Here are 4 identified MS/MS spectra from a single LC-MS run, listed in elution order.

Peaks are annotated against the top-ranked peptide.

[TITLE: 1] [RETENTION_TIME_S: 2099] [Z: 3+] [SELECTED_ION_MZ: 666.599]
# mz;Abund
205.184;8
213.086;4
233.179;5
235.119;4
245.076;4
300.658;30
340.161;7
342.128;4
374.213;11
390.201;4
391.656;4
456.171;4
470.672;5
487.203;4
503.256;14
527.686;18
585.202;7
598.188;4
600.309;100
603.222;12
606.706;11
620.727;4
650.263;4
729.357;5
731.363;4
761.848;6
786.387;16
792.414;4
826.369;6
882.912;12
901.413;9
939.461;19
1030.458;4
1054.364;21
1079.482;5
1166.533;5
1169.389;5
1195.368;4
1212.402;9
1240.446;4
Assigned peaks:
mz,ion
374.213,y3 +AQR
503.256,y4 +E
600.309,y5 +P
300.658,y5 2+
786.387,y6 +W
901.413,y7 +D
1030.458,y8 +E
1212.402,b9
606.706,b9 2+
235.119,int. PH
245.076,int. ED
487.203,int. PHHD
650.263,int. PHHDY
Call: (carb)-DPHHDYC(cam)EDWPEAQR, probability 90%
Explained intensity: 54%

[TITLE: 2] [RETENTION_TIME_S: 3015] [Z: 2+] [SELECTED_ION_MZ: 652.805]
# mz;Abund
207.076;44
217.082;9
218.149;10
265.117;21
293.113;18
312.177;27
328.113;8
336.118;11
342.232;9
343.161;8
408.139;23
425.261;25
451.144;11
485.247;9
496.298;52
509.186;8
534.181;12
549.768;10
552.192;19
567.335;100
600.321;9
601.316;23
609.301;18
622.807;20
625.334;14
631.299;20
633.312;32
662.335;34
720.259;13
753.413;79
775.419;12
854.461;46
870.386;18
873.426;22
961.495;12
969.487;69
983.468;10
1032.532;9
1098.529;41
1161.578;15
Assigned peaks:
mz,ion
312.177,y2 +HR
425.261,y3 +L
496.298,y4 +A
567.335,y5 +A
753.413,y6 +W
854.461,y7 +T
969.487,y8 +D
485.247,y8 2+
1098.529,y9 +E
549.768,y9 2+
207.076,b1 +(carb)-Y
336.118,b2 +E
451.144,b3 +D
552.192,b4 +T
534.181,b4-H2O
720.259,b5-H2O
217.082,int. DT
Call: (carb)-YEDTWAALHR, probability 99%
Explained intensity: 61%

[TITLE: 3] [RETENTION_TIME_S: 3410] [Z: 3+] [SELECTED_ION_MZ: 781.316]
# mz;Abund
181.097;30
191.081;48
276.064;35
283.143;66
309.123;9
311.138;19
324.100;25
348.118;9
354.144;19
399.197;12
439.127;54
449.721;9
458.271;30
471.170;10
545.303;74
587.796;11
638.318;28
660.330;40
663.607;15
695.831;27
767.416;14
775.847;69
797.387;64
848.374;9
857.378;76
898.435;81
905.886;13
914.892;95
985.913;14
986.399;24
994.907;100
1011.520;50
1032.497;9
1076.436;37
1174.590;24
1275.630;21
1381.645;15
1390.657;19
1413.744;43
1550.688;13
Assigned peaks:
mz,ion
458.271,y4
545.303,y5 +S
660.330,y6 +D
797.387,y7 +H
399.197,y7 2+
898.435,y8 +T
449.721,y8 2+
1011.520,y9 +L
1174.590,y10 +Y
587.796,y10 2+
1275.630,y11 +T
638.318,y11 2+
1390.657,y12 +D
695.831,y12 2+
1550.688,y13 +C(cam)
775.847,y13 2+
857.378,y14 2+ +Y
914.892,y15 2+ +D
994.907,y16 2+ +C(cam)
663.607,y16 3+
1076.436,y17 2+ +Y
191.081,b1 +(carb)-F
354.144,b2 +Y
848.374,y14-H2O 2+
905.886,y15-H2O 2+
986.399,y16-NH3 2+
276.064,int. C(cam)D
324.100,int. YC(cam)
439.127,int. YC(cam)D
Call: (carb)-FYC(cam)DYC(cam)DTYLTHDSPSVR, probability 99%
Explained intensity: 82%

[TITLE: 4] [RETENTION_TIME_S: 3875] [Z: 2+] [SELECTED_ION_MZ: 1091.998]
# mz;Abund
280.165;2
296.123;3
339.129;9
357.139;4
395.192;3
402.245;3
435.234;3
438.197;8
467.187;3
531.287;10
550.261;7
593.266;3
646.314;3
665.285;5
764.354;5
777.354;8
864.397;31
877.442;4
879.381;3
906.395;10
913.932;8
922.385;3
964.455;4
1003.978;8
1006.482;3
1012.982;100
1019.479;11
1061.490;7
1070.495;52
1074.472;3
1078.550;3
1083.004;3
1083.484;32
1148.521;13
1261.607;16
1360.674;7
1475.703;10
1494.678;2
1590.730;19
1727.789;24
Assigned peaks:
mz,ion
402.245,y3 +LNR
531.287,y4 +E
646.314,y5 +D
777.354,y6 +M
906.395,y7 +E
1019.479,y8 +L
1148.521,y9 +E
1261.607,y10 +L
1360.674,y11 +V
1475.703,y12 +D
1590.730,y13 +D
1727.789,y14 +H
864.397,y14 2+
913.932,y15 2+ +V
964.455,y16 2+ +T
1012.982,y17 2+ +P
357.139,b3 +(carb)-DPT
593.266,b5 +VH
922.385,b8 +DDV
1003.978,y17-H2O 2+
339.129,b3-H2O
438.197,b4-H2O
1083.484,prec-NH3 2+
435.234,int. PTVH
467.187,int. VHDD
550.261,int. PTVHD
665.285,int. PTVHDD
Call: (carb)-DPTVHDDVLELEMDELNR, probability 99%
Explained intensity: 80%

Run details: Species sampled: Homo sapiens. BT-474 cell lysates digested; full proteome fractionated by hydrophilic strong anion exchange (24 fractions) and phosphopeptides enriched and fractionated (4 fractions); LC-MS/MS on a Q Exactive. Conditions of this sample: strain: BT-474; material: cultured breast cancer cells; extract: full proteome, hydrophilic strong anion exchange fractionation; fraction: 24. Digested with trypsin. Frag. method: HCD.